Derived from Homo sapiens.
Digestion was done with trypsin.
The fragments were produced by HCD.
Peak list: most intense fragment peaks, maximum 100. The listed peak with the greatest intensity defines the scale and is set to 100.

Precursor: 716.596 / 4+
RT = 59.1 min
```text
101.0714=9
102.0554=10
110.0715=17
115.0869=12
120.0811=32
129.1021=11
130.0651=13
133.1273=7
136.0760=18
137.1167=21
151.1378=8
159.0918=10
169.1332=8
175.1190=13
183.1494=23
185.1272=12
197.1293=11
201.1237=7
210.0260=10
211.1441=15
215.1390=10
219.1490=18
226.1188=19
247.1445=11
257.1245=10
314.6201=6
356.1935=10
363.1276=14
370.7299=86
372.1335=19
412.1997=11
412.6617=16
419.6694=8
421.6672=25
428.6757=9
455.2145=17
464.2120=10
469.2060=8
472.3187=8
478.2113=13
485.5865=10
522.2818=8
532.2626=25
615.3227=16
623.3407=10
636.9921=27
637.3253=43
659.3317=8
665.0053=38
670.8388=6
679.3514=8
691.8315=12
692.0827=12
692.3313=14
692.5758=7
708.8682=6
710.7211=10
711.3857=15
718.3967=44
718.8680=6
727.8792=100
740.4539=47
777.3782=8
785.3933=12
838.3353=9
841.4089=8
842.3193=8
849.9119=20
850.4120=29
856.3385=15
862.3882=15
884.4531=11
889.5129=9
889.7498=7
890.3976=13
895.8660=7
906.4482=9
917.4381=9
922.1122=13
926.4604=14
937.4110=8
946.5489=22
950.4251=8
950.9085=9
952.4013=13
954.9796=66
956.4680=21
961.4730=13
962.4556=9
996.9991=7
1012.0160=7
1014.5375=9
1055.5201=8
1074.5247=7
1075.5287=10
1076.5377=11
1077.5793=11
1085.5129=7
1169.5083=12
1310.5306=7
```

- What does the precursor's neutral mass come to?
  That works out to 2862.355 Da: (m/z − 1.00728) × 4.

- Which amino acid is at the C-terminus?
  Residue: arginine (R).

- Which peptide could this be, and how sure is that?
    VPC[Carbamidomethyl]C[Carbamidomethyl]THSLPIEDPQWSTDPAQIRR	confident, 99%

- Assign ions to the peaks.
  101.0714 imm. Q; 102.0554 imm. E; 110.0715 imm. H; 159.0918 imm. W; 169.1332 a2; 175.1190 y1; 197.1293 b2; 215.1390 y5 3+; 370.7299 y6 2+; 412.1997 internal PQW; 412.6617 b7-H2O 2+; 421.6672 b7 2+; 455.2145 internal PIED; 469.2060 b8-H2O 2+; 478.2113 b8 2+; 485.5865 y12 3+; 522.2818 y9 2+; 615.3227 y10 2+; 636.9921 y16 3+; 637.3253 y16 3+ isotope; 670.8388 y11-NH3 2+; 679.3514 y11 2+; 691.8315 y23 4+; 692.0827 y23 4+ isotope; 692.3313 y23 4+ 2nd isotope; 692.5758 y23 4+ 3rd isotope; 718.8680 y12-H2O 2+; 727.8792 y12 2+; 740.4539 y6; 785.3933 y13 2+; 841.4089 y14-NH3 2+; 842.3193 b7; 849.9119 y14 2+; 850.4120 y14 2+ isotope; 889.7498 y22 3+; 906.4482 y15 2+; 922.1122 y23 3+; 937.4110 b8-H2O; 954.9796 y16 2+